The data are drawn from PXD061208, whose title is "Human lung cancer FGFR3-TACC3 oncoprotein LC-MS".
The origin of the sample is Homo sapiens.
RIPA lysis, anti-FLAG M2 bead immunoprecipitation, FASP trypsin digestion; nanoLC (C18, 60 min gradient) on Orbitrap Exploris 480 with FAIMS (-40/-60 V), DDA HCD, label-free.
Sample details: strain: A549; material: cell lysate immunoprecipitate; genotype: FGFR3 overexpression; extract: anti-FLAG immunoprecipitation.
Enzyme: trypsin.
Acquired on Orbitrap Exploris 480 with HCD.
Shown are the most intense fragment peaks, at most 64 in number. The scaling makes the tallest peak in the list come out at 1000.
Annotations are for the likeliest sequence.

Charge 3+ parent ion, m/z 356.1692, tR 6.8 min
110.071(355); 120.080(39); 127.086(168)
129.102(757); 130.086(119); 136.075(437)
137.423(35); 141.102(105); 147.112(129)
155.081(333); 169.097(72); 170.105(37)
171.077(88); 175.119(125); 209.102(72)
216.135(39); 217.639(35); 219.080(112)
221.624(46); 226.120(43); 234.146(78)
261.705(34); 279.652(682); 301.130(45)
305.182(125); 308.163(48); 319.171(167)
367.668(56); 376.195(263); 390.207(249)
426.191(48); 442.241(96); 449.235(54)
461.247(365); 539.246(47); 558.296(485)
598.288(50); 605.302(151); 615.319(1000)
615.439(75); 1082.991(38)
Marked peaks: {"147.112": "y1", "234.146": "y2", "305.182": "y3", "442.241": "y4", "221.624": "y4++", "605.302": "y5", "426.191": "y7++", "216.135": "b2", "129.102": "y1-H2O", "130.086": "y1-NH3", "110.071": "H immonium", "136.075": "Y immonium"}
Top candidate: SKDMYHASK
Posterior probability: 0.99
Modified residues: none
Calculated monoisotopic mass: 1065.4913 Da
Mass error: -5.2 ppm
Backbone bonds with an ion: 6 of 8
Taxon: Homo sapiens
Precursor neutral mass: 1065.486 Da